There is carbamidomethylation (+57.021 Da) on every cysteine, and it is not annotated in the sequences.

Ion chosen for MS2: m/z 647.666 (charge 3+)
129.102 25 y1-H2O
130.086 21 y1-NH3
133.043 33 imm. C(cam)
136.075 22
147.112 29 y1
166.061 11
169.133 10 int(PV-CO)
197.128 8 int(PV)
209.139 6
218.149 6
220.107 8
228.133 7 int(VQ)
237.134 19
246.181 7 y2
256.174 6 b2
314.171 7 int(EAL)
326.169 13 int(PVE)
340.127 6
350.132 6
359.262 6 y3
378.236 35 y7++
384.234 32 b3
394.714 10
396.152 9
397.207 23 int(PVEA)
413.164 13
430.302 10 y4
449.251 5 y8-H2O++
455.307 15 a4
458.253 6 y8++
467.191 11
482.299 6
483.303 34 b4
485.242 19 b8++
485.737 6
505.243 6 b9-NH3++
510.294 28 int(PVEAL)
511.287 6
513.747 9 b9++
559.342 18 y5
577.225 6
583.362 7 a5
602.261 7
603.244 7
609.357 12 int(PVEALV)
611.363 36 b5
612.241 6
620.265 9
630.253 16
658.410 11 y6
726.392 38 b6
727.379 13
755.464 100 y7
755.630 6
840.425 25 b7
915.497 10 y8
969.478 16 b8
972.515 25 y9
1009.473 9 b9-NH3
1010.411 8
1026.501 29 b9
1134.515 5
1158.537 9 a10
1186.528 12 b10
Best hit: RVQVQDNEGCPVEALVK
Estimated probability: 0.99
Chemical formula: C81H137N25O28S
Intensity explained: 77%
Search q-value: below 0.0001
Organism: Homo sapiens
Observed mass: 1939.976 Da

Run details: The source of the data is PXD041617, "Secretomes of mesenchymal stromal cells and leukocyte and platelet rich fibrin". The sample comes from Homo sapiens. Conditions of this sample: material: L-PRF conditioned medium; extract: conditioned medium, 3 kDa ultrafiltration. Proteins were proteolysed with trypsin. Fragment spectra were generated by HCD and measured on LTQ Orbitrap Elite.